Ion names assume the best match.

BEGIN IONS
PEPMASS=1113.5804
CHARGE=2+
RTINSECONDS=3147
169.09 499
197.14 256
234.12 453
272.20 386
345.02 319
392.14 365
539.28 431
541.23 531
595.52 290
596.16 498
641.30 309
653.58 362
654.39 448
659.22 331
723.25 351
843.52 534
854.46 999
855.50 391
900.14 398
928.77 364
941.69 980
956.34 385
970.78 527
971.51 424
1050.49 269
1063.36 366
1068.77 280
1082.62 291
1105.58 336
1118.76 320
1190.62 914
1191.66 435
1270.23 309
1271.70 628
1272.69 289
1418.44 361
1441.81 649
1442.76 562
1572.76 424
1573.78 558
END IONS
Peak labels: y8 854.46 | y12 1271.70 | y14 +GL 1441.81 | y15 +M 1572.76 | y16++ +I 843.52 | y18++ +PV 941.69 | y20++ +EN 1063.36 | b3 +TEN 345.02 | b5 +PV 541.23 | b6 +I 654.39 | y8 13C 855.50 | y12 13C 1272.69 | y14 13C 1442.76
Sequence: TENPVIMGLSSQN(+0.98)GQLRGPVK (very low)
Neutral mass: 2225.146 Da

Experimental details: Digest: trypsin. Acquired on Orbitrap Fusion with HCD. Low-resolution MS/MS; allow 0.5 m/z on fragment masses.